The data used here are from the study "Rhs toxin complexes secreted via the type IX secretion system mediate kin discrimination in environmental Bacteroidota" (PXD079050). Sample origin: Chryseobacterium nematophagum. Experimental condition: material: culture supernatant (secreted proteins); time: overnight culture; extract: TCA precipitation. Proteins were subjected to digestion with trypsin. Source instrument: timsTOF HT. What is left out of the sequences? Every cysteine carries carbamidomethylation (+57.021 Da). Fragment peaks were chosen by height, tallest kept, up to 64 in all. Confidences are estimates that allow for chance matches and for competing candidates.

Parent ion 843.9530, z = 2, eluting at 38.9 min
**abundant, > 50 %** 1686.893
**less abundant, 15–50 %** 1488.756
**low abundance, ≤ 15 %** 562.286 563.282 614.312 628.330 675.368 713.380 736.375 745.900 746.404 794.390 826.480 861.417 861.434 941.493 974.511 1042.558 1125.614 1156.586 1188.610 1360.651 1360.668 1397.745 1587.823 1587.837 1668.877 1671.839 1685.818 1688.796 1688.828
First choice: VVKGN[Deamidated]DVIDAIANTEK
Match confidence: 95%
Competing matches: nothing close
Elemental formula: C72H123N19O27
Monoisotopic mass: 1685.8836 Da
Peak labels: y5 562.286 | b6 614.312 | y6 675.368 | b7 713.380 | y14-NH3 2+ 736.375 | y7 746.404 | b8 826.480 | y8 861.434 | b9 941.493 | y9 974.511 | b11 1125.614 | y11 1188.610 | y13 1360.668 | y14 1488.756 | y15 1587.823 | parent 1686.893